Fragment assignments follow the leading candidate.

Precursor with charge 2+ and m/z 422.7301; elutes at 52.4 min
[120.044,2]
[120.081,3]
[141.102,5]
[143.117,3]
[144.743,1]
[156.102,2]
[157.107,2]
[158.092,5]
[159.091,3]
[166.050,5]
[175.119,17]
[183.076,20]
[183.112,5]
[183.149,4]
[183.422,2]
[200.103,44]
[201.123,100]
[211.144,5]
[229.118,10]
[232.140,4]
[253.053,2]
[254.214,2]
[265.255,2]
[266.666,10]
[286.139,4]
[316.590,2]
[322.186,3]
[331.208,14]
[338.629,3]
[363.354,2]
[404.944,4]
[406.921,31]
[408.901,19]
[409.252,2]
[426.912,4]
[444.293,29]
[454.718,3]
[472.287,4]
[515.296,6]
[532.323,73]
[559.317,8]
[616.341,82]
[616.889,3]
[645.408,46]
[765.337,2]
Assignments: 175.119 y1, 232.140 y2, 331.208 y3, 444.293 y4, 559.317 y5, 616.341 y6, 229.118 b2, 286.139 b3, 157.107 y1-H2O, 158.092 y1-NH3, 201.123 a2
Match: DLGDIVGR
Estimated confidence: almost certain, 99%
Chemical formula: C35H61N11O13
Cleavages seen: 6 of 7
Protein: Uncharacterized protein (THSYN_22180, A0A2K8UCR7)
Protein positions: 454-461
Organism: Candidatus Thiodictyon
Residues the ladder does not order: D1-L2

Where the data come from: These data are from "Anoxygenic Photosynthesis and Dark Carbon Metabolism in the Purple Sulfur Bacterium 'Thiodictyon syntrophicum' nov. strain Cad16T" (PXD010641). Material from Candidatus Thiodictyon syntrophicum str. Cad16 was analysed. Sample details: strain: Cad16T; genome: GCA_002813775.1; material: cells from in situ dialysis bag culture; medium: autotrophic Pfennig's medium II; setting: Lake Cadagno chemocline, in situ. The protease used was trypsin. Measured on Q Exactive (HCD).